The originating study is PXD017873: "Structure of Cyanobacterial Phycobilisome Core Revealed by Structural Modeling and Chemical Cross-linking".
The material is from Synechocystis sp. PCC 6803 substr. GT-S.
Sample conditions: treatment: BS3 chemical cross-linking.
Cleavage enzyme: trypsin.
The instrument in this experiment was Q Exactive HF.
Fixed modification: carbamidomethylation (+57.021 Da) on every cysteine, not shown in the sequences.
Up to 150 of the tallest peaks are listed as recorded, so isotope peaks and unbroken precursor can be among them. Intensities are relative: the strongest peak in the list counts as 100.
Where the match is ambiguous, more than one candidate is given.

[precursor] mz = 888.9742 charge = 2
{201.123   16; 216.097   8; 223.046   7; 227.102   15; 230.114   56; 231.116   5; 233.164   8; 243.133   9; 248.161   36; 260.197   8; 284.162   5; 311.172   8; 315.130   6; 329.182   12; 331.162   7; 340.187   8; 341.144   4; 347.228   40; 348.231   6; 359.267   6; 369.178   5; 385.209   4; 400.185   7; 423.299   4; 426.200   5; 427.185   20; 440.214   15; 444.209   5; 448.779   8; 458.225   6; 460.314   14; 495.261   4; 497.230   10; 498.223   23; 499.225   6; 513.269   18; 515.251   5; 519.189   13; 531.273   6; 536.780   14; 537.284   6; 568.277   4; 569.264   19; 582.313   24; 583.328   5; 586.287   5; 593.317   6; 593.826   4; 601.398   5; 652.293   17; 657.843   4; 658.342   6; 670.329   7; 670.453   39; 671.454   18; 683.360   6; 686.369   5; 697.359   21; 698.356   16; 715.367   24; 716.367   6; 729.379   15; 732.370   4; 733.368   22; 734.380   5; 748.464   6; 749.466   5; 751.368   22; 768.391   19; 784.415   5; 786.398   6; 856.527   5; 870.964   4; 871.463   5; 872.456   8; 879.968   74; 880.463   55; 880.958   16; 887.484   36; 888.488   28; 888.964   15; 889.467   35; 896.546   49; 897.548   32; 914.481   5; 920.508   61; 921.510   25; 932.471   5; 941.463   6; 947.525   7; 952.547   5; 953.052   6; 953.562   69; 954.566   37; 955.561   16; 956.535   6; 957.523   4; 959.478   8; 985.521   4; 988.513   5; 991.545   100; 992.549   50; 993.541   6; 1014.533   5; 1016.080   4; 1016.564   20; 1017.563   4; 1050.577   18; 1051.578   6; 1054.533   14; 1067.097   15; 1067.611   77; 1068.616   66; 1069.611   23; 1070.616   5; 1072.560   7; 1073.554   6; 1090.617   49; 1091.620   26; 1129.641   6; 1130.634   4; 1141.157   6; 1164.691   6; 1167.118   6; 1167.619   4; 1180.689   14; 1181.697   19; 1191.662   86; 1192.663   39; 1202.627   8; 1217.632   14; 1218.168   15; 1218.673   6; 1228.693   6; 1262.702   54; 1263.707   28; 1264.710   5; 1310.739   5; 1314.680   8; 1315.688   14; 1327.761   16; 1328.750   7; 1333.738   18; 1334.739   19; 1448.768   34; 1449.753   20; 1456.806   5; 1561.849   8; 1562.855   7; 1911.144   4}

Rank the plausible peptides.
1) QSIDAATVAGDFLEVLK (prob. 0.99)

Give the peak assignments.
b2 = 216.10, y2 = 260.20, b3-H2O = 311.17, b3 = 329.18, y3 = 359.27, b4-H2O = 426.20, b4-NH3 = 427.19, b4 = 444.21, b5-H2O = 497.23, b5-NH3 = 498.22, b5-NH3 13C = 499.23, b5 = 515.25, b6-H2O = 568.28, b6-NH3 = 569.26, b6 = 586.29, y5 = 601.40, y6 = 748.46, y6 13C = 749.47, b8-H2O = 768.39, b8 = 786.40, precursor-H2O^2+ = 879.97, precursor-H2O^2+ 13C = 880.46, precursor-H2O^2+ 13C2 = 880.96, y8 = 920.51, y8 13C = 921.51, y9 = 991.55, y9 13C = 992.55, y10 = 1090.62, y10 13C = 1091.62, y11 = 1191.66, y11 13C = 1192.66, y12 = 1262.70, y12 13C = 1263.71, y12 13C2 = 1264.71, y13 = 1333.74, y13 13C = 1334.74, y14 = 1448.77, y15 = 1561.85, y15 13C = 1562.86